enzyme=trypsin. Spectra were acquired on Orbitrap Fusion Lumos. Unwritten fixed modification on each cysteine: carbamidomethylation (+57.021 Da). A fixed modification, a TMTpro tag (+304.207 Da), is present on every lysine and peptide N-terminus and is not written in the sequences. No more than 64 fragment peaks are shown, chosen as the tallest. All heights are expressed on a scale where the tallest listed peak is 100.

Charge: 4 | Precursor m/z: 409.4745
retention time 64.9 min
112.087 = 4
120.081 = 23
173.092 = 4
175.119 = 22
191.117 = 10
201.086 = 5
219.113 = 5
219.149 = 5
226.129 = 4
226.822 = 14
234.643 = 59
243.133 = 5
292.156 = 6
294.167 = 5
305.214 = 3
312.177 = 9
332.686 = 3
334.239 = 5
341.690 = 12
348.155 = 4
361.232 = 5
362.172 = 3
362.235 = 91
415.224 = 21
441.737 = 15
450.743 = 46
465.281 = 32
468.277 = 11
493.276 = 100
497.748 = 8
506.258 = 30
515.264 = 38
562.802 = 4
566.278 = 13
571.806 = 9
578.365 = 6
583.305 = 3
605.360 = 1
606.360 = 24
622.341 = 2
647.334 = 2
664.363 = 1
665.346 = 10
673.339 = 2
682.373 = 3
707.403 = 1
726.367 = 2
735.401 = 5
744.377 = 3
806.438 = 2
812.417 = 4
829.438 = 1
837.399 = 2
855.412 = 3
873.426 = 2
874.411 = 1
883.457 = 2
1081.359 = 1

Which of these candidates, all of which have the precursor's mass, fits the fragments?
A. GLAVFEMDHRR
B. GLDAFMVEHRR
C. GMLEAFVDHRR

C
Looking at matched b and y ions, we get 6 for A, 4 for B and 17 for C.

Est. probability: 99%
Ion assignments:
175.119 → y1
468.277 → y3
234.643 → y3++
583.305 → y4
292.156 → y4++
682.373 → y5
341.690 → y5++
829.438 → y6
415.224 → y6++
450.743 → y7++
515.264 → y8++
571.806 → y9++
362.235 → b1
493.276 → b2
606.360 → b3
735.401 → b4
806.438 → b5
226.129 → y3-NH3++
566.278 → y4-NH3
664.363 → y5-H2O
665.346 → y5-NH3
332.686 → y5-H2O++
812.417 → y6-NH3
883.457 → y7-NH3
441.737 → y7-H2O++
506.258 → y8-H2O++
562.802 → y9-H2O++
334.239 → a1
465.281 → a2
578.365 → a3
707.403 → a4
173.092 → int. EA-CO
191.117 → int. AF-CO
201.086 → int. EA
219.113 → int. AF
243.133 → int. LE
294.167 → int. HR
348.155 → int. EAF
362.172 → int. FVD
112.087 → imm. R-NH3
120.081 → imm. F
305.214 → cleaved tag